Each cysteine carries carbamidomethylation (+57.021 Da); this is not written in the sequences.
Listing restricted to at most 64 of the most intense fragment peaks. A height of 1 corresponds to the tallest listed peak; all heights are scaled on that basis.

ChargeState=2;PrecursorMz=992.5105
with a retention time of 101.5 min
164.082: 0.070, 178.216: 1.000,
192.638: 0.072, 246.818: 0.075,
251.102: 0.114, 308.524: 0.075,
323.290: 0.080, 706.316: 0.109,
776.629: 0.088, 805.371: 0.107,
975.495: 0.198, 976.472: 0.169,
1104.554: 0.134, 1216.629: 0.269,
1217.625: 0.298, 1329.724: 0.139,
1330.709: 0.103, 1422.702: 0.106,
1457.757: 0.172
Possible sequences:
1. SYLYQILQGIVFCHSR: very likely
PTMs: only the fixed ones
Elemental formula: C91H138N24O24S
Theoretical neutral mass: 1983.0037 Da
Precursor mass error: +1.4 ppm
Matched intensity: 42%
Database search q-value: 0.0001
Source protein: Cyclin-dependent kinase 1 (CDK1, P06493)
Protein positions: 107-122
Species: Homo sapiens
Precursor neutral mass: 1983.006 Da
Stretches of unproven order: S1-Y2, L3-Y4, L7-Q8, G9-I10, F12-R16
Identified fragments: 251.10 b2 | 706.32 y5 | 805.37 y6 | 975.50 y8 | 1216.63 y10 | 1217.63 y10 isotope | 1329.72 y11 | 1457.76 y12

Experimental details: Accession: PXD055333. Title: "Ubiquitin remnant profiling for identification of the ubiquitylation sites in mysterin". The sample originates from Homo sapiens. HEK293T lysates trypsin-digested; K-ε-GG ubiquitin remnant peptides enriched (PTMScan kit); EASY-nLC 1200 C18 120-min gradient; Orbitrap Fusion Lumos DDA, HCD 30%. Recorded for this sample: strain: HEK293T; material: cells; genotype: mysterin wild type overexpression; extract: K-ε-GG ubiquitin remnant peptide enrichment. Digested with trypsin. Setup: Orbitrap Fusion Lumos, HCD.